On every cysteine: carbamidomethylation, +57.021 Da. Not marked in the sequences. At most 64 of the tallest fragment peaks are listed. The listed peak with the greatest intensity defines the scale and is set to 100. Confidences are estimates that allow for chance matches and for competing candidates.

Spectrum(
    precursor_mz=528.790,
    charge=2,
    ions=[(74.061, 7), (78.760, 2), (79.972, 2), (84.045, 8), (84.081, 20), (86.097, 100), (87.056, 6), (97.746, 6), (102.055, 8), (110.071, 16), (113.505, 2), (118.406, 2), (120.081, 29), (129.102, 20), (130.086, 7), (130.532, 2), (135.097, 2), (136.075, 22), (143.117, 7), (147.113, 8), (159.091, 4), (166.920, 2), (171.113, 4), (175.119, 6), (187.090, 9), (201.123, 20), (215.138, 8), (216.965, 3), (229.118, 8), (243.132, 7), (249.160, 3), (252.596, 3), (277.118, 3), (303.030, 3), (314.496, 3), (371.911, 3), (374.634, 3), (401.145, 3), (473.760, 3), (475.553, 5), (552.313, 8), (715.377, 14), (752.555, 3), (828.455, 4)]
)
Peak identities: {"y1": 175.119, "y4": 552.313, "y5": 715.377, "y6": 828.455, "b2": 229.118, "a2": 201.123, "imm. T": 74.061, "imm. L/I": 86.097, "imm. Y": 136.075}
ID: DIIYLYTR - strong
Elemental formula: C50H77N11O14; Calculated monoisotopic mass: 1055.5651 Da; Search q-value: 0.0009; Organism: Flavobacterium johnsoniae; Order not fixed by the main ion series: D1-I2, L5-T7

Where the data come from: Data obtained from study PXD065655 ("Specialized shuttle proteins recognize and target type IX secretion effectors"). Sample origin: Flavobacterium johnsoniae. The sample: strain: CJ1827 (streptomycin-resistant derivative of ATCC 17061); material: cell lysate; medium: Casitone Yeast Extract (CYE); extract: anti-GFP co-immunoprecipitation after DSSO cross-linking. The digestion used trypsin. Spectrometer: Q Exactive Plus. These are deconvoluted peaks, so an ion of higher charge, the precursor included, can appear at its 1+ m/z.